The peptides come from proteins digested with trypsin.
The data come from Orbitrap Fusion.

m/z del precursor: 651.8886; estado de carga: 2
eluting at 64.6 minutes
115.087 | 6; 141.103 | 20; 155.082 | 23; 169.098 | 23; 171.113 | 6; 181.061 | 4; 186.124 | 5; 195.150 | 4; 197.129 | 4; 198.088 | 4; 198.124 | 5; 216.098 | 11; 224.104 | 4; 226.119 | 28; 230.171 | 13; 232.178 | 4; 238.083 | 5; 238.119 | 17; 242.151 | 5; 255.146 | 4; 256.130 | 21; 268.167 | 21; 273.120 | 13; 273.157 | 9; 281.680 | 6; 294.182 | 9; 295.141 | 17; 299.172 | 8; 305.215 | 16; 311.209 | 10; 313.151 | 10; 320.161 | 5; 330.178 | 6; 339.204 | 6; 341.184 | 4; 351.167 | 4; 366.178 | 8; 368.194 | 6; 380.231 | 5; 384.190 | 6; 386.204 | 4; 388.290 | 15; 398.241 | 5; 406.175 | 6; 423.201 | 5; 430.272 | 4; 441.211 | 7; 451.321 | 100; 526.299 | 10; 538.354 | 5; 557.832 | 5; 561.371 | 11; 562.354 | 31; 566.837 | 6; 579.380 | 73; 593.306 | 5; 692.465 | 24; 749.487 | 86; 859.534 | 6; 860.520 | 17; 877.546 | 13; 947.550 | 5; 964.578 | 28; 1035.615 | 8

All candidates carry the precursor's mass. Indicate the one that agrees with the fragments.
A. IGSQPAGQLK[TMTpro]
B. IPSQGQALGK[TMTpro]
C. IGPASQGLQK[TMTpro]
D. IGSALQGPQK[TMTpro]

C - IGPASQGLQK[TMTpro]. In terms of matched b and y ions, the counts are 6 for A, 3 for B, 11 for C and 4 for D.

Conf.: very high, 99%
Peak labels: [(451.321, "y1"), (579.380, "y2"), (692.465, "y3"), (749.487, "y4"), (877.546, "y5"), (964.578, "y6"), (1035.615, "y7"), (566.837, "y8 2+"), (171.113, "b2"), (268.167, "b3"), (339.204, "b4"), (561.371, "y2-H2O"), (562.354, "y2-NH3"), (860.520, "y5-NH3"), (947.550, "y6-NH3"), (557.832, "y8-H2O 2+"), (593.306, "b7-H2O"), (311.209, "a4"), (141.103, "PA-CO internal"), (155.082, "GP internal"), (169.098, "PA internal"), (198.088, "SQ-H2O internal"), (216.098, "SQ internal"), (226.119, "GPA internal"), (238.119, "PAS-H2O internal"), (242.151, "LQ internal"), (256.130, "PAS internal"), (273.120, "SQG internal"), (299.172, "QGL internal"), (313.151, "GPAS internal"), (384.190, "PASQ internal"), (386.204, "SQGL internal"), (441.211, "PASQG internal"), (305.215, "cleaved tag")]